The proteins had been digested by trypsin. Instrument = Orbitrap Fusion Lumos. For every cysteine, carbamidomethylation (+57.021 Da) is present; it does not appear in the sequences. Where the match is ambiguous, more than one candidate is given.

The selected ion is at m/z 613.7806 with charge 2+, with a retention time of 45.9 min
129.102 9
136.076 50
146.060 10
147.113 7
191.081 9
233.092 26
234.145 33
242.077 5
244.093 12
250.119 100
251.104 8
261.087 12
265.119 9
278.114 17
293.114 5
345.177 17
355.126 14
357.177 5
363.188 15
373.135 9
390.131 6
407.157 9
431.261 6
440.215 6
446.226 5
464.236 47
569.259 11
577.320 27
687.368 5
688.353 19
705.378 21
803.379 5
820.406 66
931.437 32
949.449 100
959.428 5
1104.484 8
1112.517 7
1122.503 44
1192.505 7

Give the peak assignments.
129.102 = y1-H2O, 136.076 = imm(Y), 147.113 = y1, 234.145 = y2, 244.093 = internal-DQ, 250.119 = a2, 261.087 = b2-NH3, 265.119 = internal-YE-CO, 278.114 = b2, 293.114 = internal-YE, 345.177 = y3-H2O, 355.126 = internal-EDQ-H2O, 357.177 = internal-DQL, 363.188 = y3, 373.135 = internal-EDQ, 390.131 = b3-NH3, 407.157 = b3, 446.226 = y4-H2O, 464.236 = y4, 577.320 = y5, 687.368 = y6-H2O, 688.353 = y6-NH3, 705.378 = y6, 803.379 = y7-NH3, 820.406 = y7, 931.437 = y8-H2O, 949.449 = y8, 1112.517 = y9

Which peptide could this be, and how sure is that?
1. NYEDQLTESK	99%

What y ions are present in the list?
y1, y2, y3, y4, y5, y6, y7, y8 and y9.

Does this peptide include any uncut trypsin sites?
Count: 0.